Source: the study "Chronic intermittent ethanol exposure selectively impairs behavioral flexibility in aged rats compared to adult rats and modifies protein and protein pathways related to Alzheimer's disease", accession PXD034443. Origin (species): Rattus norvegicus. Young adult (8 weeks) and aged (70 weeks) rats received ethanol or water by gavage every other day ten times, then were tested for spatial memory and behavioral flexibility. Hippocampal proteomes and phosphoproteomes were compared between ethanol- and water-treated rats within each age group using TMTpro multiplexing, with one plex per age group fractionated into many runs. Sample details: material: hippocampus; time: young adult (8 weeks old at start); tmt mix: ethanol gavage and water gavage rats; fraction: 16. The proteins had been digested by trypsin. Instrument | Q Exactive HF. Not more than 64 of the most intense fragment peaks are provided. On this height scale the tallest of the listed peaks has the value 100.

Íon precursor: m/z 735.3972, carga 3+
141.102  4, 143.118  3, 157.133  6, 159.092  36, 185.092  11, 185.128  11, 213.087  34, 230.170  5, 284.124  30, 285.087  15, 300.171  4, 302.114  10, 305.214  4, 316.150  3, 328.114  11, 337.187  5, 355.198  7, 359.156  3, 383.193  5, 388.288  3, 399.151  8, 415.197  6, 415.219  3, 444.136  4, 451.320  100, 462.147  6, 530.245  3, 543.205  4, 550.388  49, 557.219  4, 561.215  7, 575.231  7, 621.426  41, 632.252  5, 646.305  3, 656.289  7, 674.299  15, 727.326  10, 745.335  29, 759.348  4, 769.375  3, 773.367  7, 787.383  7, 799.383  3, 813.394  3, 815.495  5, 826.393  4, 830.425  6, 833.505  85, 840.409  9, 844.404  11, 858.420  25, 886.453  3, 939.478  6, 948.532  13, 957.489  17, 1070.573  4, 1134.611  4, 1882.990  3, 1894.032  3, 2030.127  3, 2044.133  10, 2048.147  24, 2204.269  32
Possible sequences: {"IAVGSDSDLVIWDPDAVK[TMTpro]": "99%"}
Modified residues: a TMTpro tag on K18; Molecular formula: C93[13C]7H159N21[15N]2O32; Calculated monoisotopic mass: 2203.1697 Da; Precursor mass error: +0.0 ppm; Bond coverage: 10 of 17; From protein: Dihydropyrimidinase-related protein 3 (Dpysl3, Q62952); Protein positions: 401-418; Measured neutral mass: 2203.170 Da; Residues whose order the peaks leave open: I1-A2, V3-D8, P14-D15
Ion assignments: {"a2": 157.133, "immonium W": 159.092, "int(DP-CO)": 185.092, "b2": 185.128, "int(DP)": 213.087, "int(PDA)": 284.124, "int(IW)": 300.171, "int(WD)": 302.114, "whole tag": 305.214, "int(SDL)": 316.150, "int(DPD)": 328.114, "int(VGSD)": 359.156, "int(PDAV)": 383.193, "int(DPDA)": 399.151, "int(IWD)": 415.197, "int(SDLV)": 415.219, "y1": 451.320, "y2": 550.388, "y3": 621.426, "b8-H2O": 727.326, "b8": 745.335, "y5-H2O": 815.495, "a9": 830.425, "y5": 833.505, "b9-H2O": 840.409, "b9": 858.420, "b10-H2O": 939.478, "y6": 948.532, "b10": 957.489, "b11": 1070.573, "y7": 1134.611}